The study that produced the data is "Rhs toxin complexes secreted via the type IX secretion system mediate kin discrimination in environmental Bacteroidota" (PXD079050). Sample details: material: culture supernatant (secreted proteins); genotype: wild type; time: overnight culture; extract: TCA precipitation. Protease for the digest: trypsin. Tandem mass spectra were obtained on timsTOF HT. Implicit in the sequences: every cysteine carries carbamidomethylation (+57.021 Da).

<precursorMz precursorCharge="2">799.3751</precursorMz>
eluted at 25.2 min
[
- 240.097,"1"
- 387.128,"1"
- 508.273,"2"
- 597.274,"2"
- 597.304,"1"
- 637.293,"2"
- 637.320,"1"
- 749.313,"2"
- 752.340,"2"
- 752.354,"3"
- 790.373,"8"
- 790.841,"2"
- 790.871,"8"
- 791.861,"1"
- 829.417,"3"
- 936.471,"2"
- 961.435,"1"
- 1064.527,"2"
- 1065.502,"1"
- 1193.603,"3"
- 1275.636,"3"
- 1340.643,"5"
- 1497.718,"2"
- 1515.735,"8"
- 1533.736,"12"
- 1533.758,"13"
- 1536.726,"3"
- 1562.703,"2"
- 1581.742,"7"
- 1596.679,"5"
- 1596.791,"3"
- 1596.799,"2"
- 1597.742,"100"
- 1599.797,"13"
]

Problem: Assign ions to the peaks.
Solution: y4 508.273; y5 +E 637.320; y6 +D 752.340; y8 +AI 936.471; y9 +E 1065.502; y10 +K 1193.603; y10^2 597.304; y11 +M[+15.9949] 1340.643; b8 961.435; b2-H2O 240.097; b3-H2O 387.128; prec-H2O^2 790.373; prec-NH3^2 790.871; prec 1597.742

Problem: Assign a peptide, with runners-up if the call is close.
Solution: EQM[+15.9949]KEAIDEYTPK
Match probability: 99%

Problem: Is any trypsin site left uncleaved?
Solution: Yes, 1; the enzyme did not cut after K4.

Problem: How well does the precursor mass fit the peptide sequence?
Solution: Expected m/z 799.3743; deviation +0.9 ppm.

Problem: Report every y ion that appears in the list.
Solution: y4, y5, y6, y8, y9, y10 and y11.